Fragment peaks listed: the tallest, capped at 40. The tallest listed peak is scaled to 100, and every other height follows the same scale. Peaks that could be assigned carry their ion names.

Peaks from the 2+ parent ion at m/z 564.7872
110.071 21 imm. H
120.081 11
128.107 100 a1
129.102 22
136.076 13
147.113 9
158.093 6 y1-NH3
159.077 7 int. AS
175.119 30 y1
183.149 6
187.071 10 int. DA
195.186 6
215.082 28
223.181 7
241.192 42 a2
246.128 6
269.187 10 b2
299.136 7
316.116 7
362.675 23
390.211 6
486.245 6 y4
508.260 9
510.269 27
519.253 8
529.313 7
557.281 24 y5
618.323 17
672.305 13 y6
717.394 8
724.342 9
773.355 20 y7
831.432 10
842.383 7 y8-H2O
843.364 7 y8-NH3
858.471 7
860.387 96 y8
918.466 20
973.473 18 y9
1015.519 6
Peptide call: [+42.0106]-LLSTDASHSR (probable, 85%)
Molecular formula: C46H77N15O18
Precursor error: +2.4 ppm
Share of listed intensity explained: 60%
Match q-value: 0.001
Organism: Homo sapiens
Residues the ladder does not order: S7-S9

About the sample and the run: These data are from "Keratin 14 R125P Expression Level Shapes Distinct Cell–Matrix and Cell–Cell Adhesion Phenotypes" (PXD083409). The sample under study is from Homo sapiens. Sample details: material: integrin adhesion complexes from keratinocytes; time: 72 h culture; extract: DTBP-crosslinked integrin adhesion complex isolation, in-gel trypsin digestion. For digestion, trypsin was used. Note that the instrument was Q Exactive HF.